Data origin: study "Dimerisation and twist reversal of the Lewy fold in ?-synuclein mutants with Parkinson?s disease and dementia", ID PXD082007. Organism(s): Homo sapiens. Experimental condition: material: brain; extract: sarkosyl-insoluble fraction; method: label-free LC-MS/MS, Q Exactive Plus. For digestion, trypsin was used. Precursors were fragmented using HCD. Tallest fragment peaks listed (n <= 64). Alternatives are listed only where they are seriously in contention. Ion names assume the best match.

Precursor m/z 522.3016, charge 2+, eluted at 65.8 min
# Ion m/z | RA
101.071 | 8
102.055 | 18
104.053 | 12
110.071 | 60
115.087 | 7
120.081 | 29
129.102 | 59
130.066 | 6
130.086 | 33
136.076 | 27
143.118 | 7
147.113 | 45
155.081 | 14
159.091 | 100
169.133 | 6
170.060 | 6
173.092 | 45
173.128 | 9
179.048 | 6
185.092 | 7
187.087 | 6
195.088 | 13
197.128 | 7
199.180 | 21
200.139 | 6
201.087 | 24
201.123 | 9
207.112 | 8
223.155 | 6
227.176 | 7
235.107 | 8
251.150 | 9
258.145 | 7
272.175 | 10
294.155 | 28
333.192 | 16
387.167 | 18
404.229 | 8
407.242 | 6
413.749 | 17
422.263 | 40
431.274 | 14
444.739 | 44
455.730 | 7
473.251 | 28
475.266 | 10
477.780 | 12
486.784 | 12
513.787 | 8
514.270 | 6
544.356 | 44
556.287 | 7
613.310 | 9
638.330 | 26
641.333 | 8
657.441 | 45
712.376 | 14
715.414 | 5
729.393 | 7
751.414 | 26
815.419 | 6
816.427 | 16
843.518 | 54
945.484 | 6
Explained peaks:
147.113	y1 +K
431.274	y3 +RQ
544.356	y4 +L
657.441	y5 +L
843.518	y6 +W
422.263	y6^2+
486.784	y7^2+ +E
201.087	b2 +AE
387.167	b3 +W
129.102	y1-H2O
130.086	y1-NH3
258.145	y2-NH3
413.749	y6-NH3^2+
477.780	y7-H2O^2+
173.092	a2
513.787	precursor-NH3^2+
199.180	int(LL-CO)
227.176	int(LL)
101.071	immonium Q
102.055	immonium E
159.091	immonium W
Sequence: AEWLLRQK
Assignment confidence: very high
Monoisotopic mass: 1042.5924 Da
Precursor mass error: -3.6 ppm
Bond coverage: 6 of 7
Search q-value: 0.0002
Protein: Serine/threonine-protein kinase TAO2 (TAOK2, Q9UL54)
Organism: Homo sapiens
Further peaks fit a co-eluting peptide: VGHLYAAWK/2 at m/z 522.78, with b3 294.155, y2 333.192, y3 404.229, b4 407.242, y4 475.266, y5 638.330, b7 712.376, y6 751.414